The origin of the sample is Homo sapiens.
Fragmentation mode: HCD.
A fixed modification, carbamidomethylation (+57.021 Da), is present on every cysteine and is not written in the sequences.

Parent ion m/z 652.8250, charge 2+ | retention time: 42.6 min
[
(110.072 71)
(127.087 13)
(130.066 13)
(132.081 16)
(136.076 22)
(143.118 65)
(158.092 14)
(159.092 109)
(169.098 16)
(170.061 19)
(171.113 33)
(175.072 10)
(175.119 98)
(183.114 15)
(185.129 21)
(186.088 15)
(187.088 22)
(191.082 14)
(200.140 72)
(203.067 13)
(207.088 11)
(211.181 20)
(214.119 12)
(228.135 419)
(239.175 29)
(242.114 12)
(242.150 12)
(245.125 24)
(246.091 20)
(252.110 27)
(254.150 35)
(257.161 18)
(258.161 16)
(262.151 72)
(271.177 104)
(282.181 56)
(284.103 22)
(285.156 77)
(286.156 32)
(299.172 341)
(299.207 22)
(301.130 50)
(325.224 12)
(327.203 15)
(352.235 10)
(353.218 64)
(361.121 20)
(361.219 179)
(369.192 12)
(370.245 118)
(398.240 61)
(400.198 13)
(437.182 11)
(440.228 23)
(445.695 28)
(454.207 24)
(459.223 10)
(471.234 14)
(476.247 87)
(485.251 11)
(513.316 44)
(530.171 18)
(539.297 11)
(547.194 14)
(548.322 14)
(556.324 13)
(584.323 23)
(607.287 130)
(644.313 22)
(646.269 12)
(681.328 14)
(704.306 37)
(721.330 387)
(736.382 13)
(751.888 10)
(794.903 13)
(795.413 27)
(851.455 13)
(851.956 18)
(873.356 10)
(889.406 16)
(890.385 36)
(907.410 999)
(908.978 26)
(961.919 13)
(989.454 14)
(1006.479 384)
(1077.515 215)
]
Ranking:
1) GGIAVWNMDVSR, 0.99
PTMs: none | Molecular formula: C56H89N17O17S | Precursor mass error: +0.9 ppm | Explained intensity: 81% | Bonds covered: 9 of 11 | Order not fixed by the main ion series: G1-I3
Fragment ions:
  175.119 y1
  262.151 y2
  361.219 y3
  476.247 y4
  607.287 y5
  721.330 y6
  907.410 y7
  454.207 y7++
  1006.479 y8
  1077.515 y9
  228.135 b3
  299.172 b4
  398.240 b5
  584.323 b6
  158.092 y1-NH3
  245.125 y2-NH3
  459.223 y4-NH3
  704.306 y6-NH3
  889.406 y7-H2O
  890.385 y7-NH3
  445.695 y7-NH3++
  989.454 y8-NH3
  200.140 a3
  271.177 a4
  370.245 a5
  556.324 a6
  644.313 precursor-NH3++
  143.118 internal GI-CO
  171.113 internal GI
  185.129 internal IA
  242.150 internal GIA
  246.091 internal NM
  258.161 internal VW-CO
  286.156 internal VW
  301.130 internal WN
  361.121 internal NMD
  400.198 internal VWN
  471.234 internal AVWN
  547.194 internal WNMD
  159.092 imm W